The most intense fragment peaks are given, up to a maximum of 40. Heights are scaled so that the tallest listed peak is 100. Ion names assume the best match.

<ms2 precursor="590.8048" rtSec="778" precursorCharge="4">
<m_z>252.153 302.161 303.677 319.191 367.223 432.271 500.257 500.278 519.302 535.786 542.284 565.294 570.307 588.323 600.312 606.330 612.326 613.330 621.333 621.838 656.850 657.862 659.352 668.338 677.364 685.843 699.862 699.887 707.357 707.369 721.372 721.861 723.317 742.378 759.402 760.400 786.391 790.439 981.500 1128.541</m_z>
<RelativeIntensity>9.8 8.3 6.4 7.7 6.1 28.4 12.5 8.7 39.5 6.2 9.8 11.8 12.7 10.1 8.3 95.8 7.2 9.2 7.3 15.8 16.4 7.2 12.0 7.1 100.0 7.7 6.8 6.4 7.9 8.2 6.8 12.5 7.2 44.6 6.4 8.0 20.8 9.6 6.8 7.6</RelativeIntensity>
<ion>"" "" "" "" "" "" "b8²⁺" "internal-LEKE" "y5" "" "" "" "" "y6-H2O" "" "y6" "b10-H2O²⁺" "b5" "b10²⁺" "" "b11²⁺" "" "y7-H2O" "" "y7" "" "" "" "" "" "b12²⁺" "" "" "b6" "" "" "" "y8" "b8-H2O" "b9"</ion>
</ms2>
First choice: [Carbamidomethyl]-KQADLEKEELAEELASSLSGR (50%); alternatively KQAD[Carbamidomethyl]LEKEELAEELASSLSGR (10%); alternatively K[Carbamidomethyl]QADLEKEELAEELASSLSGR (5%)
The peaks do not settle the modification site.
Observed mass: 2359.190 Da

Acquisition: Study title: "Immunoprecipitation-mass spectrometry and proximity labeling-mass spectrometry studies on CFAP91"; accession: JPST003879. Source species: Mus musculus. Sample details: method: nanoLC-MS/MS, timsTOF Pro. Digestion of the proteins employed trypsin.